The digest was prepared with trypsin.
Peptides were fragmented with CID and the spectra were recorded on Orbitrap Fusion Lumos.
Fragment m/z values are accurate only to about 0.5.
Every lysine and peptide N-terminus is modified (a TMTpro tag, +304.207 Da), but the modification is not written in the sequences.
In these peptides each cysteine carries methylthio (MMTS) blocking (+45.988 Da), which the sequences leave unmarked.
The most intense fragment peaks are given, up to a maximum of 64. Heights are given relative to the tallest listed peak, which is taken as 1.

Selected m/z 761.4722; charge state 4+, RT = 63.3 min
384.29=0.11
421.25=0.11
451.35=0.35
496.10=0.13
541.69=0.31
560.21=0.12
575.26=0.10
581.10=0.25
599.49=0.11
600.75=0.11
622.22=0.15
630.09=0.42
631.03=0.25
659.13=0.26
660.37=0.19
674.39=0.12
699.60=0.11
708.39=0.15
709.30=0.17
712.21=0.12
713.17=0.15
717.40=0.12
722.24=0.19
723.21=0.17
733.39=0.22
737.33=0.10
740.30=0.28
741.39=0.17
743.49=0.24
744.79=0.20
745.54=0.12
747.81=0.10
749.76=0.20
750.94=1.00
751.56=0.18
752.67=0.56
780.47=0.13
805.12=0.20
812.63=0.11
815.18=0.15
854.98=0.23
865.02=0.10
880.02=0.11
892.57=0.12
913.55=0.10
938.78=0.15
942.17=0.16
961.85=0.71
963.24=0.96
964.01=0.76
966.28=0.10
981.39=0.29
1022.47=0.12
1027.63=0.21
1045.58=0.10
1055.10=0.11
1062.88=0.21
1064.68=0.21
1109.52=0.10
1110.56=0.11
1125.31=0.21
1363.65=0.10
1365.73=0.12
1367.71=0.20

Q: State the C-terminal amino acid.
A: K, that is, lysine.

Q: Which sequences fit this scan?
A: GKPVGLVGVTELSDAQKK 99%

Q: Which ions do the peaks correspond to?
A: y1 +K (451.35) | y4²⁺ +AQK (541.69) | y5²⁺ +D (599.49) | y11²⁺ (892.57) | y12²⁺ +V (942.17) | y16²⁺ (1125.31) | b4²⁺ (496.10) | b6²⁺ +GL (581.10) | b8²⁺ +VG (659.13) | b9²⁺ +V (708.39) | b12²⁺ +TEL (880.02) | b14²⁺ +SD (981.39) | y4-H2O (1064.68) | y7²⁺ or b9-H2O²⁺ (699.60)

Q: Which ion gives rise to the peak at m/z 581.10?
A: Ion b6²⁺ is the peak at m/z 581.10: the first 6 residues (GKPVGL), charge 2+.